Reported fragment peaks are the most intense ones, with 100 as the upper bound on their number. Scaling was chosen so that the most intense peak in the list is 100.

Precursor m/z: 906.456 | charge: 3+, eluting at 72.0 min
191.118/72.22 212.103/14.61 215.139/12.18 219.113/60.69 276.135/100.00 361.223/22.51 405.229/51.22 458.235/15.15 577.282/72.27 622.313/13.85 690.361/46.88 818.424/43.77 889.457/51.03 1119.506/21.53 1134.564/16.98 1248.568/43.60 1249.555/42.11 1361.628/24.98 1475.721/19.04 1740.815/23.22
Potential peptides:
  FAGLSLM[+15.9949]QLHELLEDDAQLGDMVR - secure
Calculated mass: 2716.3200 Da; Matched intensity: 83%; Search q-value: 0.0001; Order not fixed by the main ion series: F1-A2, L4-L9, H10-E11, G20-D21, M22-R24
Assignments:
m/z 191.118: a2
m/z 219.113: b2
m/z 276.135: b3
m/z 405.229: y3
m/z 458.235: b5-H2O
m/z 577.282: y5
m/z 622.313: b11++
m/z 690.361: y6
m/z 818.424: y7
m/z 889.457: y8
m/z 1119.506: y10
m/z 1248.568: y11
m/z 1361.628: y12
m/z 1740.815: y15

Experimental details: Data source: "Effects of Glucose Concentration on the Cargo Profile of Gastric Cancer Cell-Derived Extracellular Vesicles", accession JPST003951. The sample derives from Mus musculus. Recorded for this sample: strain: GAN-KP gastric cancer cells; material: extracellular vesicles from conditioned medium. Peptides were generated by digestion with trypsin. Data acquired on Q Exactive.